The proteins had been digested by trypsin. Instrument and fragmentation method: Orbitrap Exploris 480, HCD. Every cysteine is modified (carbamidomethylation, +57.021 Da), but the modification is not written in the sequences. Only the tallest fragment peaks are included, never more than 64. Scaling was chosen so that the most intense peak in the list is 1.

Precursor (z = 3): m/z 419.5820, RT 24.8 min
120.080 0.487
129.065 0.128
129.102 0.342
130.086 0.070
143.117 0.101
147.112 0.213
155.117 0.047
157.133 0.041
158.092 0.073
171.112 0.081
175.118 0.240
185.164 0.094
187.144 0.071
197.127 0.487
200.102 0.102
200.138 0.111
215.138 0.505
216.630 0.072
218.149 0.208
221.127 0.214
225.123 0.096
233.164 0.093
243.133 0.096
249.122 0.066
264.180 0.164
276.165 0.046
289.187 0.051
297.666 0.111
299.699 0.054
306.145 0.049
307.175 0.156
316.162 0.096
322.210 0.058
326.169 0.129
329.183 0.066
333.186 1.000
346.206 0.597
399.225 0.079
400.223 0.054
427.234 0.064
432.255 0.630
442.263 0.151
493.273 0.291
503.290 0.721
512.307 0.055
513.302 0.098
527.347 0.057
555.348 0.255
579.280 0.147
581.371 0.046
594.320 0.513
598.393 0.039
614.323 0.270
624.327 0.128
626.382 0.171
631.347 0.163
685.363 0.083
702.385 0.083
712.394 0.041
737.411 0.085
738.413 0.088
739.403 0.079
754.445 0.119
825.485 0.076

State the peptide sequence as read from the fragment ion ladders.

The precursor sits at m/z 419.5820 with charge 3+, so the neutral mass is 1255.724 Da.

y series, read from the C-terminus, starting from water plus a proton (19.018):
y1 175.118: +156.100 = R
y2 276.165: +101.047 = T
y3 333.186: +57.021 = G
y4 432.255: +99.069 = V
y5 503.290: +71.035 = A
y6 631.347: +128.057 = Q
y7 702.385: +71.038 = A
MH+ - last y ion: 554.35 = residues left unassigned

Series: b; read from: N-terminus; start: a proton (1.007):
b2 200.138: +199.131 = perhaps A + K (order unknown)
b3 329.183: +129.045 = E
b4 442.263: +113.080 = L/I
b5 555.348: +113.085 = L/I
b6 626.382: +71.034 = A
b7 754.445: +128.063 = Q
b8 825.485: +71.040 = A

From these steps alone: [199.131]ELLAQAVGTR. Each L may be isoleucine.

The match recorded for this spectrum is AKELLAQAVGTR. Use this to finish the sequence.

The gap of 199.131 is AK, calculated 199.132.
The whole peptide comes to 1255.725 Da, against 1255.724 measured.

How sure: 99%
Peak labels:
ion	m/z
y(1)	175.118
y(2)	276.165
y(3)	333.186
y(4)	432.255
y(4)(2+)	216.630
y(5)	503.290
y(6)	631.347
y(7)	702.385
b(2)	200.138
b(3)	329.183
b(4)	442.263
b(5)	555.348
b(6)	626.382
b(7)	754.445
b(8)	825.485
y(1)-17	158.092
y(3)-17	316.162
y(6)-17	614.323
y(6)-18(2+)	307.175
y(7)-17	685.363
b(7)-17	737.411
a(6)	598.393
AV-28 internal	143.117
AV internal	171.112
AQ internal	200.102
EL-28 internal	215.138
EL-18 internal	225.123
EL internal	243.133